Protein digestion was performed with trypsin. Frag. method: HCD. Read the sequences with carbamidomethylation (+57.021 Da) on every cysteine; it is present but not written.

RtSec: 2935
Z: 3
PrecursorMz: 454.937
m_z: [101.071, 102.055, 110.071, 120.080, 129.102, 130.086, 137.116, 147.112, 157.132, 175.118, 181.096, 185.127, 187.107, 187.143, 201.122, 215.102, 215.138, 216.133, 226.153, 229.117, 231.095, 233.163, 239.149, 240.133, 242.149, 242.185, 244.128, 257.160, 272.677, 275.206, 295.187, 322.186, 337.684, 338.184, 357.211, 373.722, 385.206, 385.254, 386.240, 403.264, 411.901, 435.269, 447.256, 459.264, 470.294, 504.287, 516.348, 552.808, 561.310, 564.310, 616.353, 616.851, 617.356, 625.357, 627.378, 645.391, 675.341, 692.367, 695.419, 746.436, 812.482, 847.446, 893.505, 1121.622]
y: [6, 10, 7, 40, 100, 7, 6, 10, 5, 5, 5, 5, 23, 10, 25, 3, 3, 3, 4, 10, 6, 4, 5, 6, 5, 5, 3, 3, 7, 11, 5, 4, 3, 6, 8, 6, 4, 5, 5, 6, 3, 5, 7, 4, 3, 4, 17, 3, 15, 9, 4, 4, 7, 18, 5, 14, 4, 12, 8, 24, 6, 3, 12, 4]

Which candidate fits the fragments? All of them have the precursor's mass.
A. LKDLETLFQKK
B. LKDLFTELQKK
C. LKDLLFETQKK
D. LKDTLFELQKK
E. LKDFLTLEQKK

Best fit: B
Number of matched b and y ions: 11 for A, 17 for B, 11 for C, 11 for D and 13 for E.

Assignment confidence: firm
Peaks accounted for: {"y1": 147.112, "y2": 275.206, "y3": 403.264, "y4": 516.348, "y5": 645.391, "y6": 746.436, "y6++": 373.722, "y7": 893.505, "y7++": 447.256, "y9": 1121.622, "y9++": 561.310, "y10++": 625.357, "b2": 242.185, "b3": 357.211, "b4": 470.294, "b5": 617.356, "b7": 847.446, "y1-H2O": 129.102, "y1-NH3": 130.086, "y3-H2O": 385.254, "y3-NH3": 386.240, "y5-H2O": 627.378, "y10-H2O++": 616.353, "int DL-CO": 201.122, "int KD-CO": 216.133, "int DL": 229.117, "int TE": 231.095, "int LQ": 242.149, "int KD": 244.128, "int QK": 257.160, "Imm-Q": 101.071, "Imm-E": 102.055, "Imm-F": 120.080, "y10-H2O++ iso1": 616.851}